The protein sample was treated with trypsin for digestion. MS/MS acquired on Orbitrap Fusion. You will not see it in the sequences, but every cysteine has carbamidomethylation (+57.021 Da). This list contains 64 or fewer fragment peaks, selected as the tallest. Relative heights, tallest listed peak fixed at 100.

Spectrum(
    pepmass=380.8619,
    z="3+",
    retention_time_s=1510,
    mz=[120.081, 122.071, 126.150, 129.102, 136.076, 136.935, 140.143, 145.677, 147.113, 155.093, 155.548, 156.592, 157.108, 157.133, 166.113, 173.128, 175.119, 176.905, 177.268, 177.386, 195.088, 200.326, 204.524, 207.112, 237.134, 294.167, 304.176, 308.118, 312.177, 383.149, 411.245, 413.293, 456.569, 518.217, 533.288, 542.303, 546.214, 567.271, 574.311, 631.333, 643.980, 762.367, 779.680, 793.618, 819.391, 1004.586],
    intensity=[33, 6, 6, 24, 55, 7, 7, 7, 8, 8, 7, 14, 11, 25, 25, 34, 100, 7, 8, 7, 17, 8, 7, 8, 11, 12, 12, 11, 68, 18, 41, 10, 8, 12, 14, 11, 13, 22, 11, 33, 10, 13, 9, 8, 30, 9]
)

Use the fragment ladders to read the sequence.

The neutral mass is 1139.564 Da for the 3+ precursor at m/z 380.8619.

The y series goes from the C-terminus, and its starting value is water plus a proton (19.018):
y1 175.119: +156.101 = R
y2 312.177: +137.058 = H
y3 411.245: +99.068 = V
y4 574.311: +163.066 = Y
y5 631.333: +57.022 = G
y6 762.367: +131.034 = M
y7 819.391: +57.024 = G
From the last y ion to the intact peptide (MH+): 321.18 = residues left unassigned

So far the sequence reads (321.18 Da)GMGYVHR, with masses in place of the unread parts.

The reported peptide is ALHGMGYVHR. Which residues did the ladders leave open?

ALH weighs 321.180, for the gap of 321.18.
The whole peptide comes to 1139.566 Da, against 1139.564 measured.

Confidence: 99%
Matched peaks: imm. Y 136.076, y2^2+ 156.592, y1-H2O 157.108, a2 157.133, y1 175.119, internal-HG 195.088, internal-VH 237.134, y2-H2O 294.167, b3-H2O 304.176, y2 312.177, internal-HGMG 383.149, y3 411.245, b6 567.271, y4 574.311, y5 631.333, y6 762.367, y7 819.391